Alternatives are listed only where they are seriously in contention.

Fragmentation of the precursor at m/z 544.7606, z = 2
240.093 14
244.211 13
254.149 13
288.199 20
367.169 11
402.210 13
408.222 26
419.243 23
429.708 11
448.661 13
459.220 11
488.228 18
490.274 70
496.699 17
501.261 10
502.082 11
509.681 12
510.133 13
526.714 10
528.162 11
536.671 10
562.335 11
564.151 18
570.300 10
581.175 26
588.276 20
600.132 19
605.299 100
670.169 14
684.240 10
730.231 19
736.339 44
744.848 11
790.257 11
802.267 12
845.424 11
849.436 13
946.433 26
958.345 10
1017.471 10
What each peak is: 240.093 -> b3; 288.199 -> y2; 402.210 -> y3-NH3; 419.243 -> y3; 490.274 -> y4; 588.276 -> y5-NH3; 605.299 -> y5; 736.339 -> y6; 946.433 -> y8; 1017.471 -> y9
Candidate sequences:
* AAD[Dehydrated]IMDAMLR - 90%
Modifications: dehydration on D3 | Calculated mass: 1087.5154 Da | Mass error: -8.1 ppm | Bond coverage: 8 of 9 | Observed mass: 1087.507 Da

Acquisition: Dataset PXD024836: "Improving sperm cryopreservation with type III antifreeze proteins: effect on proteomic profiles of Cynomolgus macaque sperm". Sample details: organism: Macaca fascicularis; material: sperm. The protein sample was treated with trypsin for digestion. Mass spectrometer used: timsTOF Pro.